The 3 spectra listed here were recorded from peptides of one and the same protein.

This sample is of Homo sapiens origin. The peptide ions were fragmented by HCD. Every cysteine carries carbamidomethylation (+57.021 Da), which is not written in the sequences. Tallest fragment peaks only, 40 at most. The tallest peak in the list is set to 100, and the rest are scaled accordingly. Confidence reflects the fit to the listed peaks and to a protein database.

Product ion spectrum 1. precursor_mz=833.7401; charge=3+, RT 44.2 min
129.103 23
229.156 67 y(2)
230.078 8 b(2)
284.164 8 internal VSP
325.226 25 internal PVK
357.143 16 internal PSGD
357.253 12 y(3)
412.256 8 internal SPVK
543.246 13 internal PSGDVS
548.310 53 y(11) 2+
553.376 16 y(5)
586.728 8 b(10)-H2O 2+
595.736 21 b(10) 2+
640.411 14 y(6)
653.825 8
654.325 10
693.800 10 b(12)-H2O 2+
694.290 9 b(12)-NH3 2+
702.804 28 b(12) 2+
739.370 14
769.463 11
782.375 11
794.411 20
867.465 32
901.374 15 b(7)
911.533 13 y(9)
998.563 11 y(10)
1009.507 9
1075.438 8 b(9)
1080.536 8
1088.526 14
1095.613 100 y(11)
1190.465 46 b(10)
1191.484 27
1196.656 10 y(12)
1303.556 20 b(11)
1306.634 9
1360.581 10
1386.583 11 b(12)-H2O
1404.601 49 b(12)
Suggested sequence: DNEEREQSSDLTPSGDVSPVKPL
Chance of being right: 0.99

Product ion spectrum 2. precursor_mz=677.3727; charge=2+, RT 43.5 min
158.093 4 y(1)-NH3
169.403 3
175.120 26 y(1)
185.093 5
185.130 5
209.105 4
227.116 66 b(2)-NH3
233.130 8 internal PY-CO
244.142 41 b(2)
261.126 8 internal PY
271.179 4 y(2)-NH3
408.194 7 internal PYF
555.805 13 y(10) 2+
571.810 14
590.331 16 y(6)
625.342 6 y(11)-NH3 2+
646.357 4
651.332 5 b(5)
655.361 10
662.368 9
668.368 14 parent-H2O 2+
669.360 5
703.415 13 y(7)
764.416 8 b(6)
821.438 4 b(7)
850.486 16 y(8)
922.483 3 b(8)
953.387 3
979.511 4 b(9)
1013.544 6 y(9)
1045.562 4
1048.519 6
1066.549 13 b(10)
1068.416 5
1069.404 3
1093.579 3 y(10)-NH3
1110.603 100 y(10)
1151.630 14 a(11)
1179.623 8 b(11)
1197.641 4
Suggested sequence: SRPYFLGTGSIR
Chance of being right: 0.99

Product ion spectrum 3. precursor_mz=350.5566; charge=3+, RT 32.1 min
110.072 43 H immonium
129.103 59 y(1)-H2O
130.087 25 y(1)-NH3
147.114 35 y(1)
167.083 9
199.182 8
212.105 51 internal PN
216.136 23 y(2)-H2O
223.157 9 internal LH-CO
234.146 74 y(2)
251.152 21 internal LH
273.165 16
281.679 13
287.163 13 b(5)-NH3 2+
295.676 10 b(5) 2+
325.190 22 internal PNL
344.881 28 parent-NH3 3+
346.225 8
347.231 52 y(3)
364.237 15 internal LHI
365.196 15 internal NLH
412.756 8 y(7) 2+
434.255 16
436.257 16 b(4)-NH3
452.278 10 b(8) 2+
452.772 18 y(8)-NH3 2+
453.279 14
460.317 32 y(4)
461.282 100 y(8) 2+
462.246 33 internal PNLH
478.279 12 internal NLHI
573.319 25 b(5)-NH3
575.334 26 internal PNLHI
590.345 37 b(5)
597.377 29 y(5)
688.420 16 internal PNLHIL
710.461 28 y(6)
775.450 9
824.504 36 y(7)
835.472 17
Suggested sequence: KPNLHILSK
Chance of being right: 0.99

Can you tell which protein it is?
Microprocessor complex subunit DGCR8 (DGCR8, Q8WYQ5).

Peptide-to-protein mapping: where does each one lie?
SRPYFLGTGSIR (330-341), DNEEREQSSDLTPSGDVSPVKPL (360-382), KPNLHILSK (726-734).

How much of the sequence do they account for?
Sequence coverage: 44/773 residues, 6%.